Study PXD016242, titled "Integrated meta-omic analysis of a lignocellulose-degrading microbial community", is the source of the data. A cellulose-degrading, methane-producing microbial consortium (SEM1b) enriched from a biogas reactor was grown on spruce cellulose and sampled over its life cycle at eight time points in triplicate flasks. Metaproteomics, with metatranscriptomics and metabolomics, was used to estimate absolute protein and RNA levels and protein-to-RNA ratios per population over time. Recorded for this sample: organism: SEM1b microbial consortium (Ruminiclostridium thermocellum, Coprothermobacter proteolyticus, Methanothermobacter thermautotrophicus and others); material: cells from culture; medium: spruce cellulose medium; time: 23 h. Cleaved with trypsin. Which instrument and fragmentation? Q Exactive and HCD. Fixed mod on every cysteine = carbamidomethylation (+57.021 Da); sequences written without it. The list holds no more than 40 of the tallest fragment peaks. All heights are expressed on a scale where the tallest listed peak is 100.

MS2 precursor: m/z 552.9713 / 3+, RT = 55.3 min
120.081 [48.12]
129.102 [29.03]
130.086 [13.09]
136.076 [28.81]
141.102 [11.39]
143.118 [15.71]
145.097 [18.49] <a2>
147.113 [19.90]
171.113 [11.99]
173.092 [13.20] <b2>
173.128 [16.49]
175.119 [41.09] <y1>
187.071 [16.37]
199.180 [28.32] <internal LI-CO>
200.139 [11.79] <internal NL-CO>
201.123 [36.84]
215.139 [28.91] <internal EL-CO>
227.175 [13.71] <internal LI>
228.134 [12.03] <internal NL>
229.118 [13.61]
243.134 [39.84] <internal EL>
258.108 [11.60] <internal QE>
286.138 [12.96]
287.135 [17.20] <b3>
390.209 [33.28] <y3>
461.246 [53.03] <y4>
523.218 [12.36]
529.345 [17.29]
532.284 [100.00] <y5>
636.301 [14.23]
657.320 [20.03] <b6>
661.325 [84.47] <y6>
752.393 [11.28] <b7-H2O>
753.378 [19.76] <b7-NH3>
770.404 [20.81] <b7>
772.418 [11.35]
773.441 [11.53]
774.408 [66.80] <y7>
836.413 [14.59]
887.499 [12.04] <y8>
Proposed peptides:
1) TANLQELILEAASQR (prob. 99%)
Modifications: none
Chemical formula: C70H121N21O25
Error: +4.7 ppm
From protein: Phosphoenolpyruvate carboxylase (ppcA, O27026)
Taxon: Methanothermobacter thermautotrophicus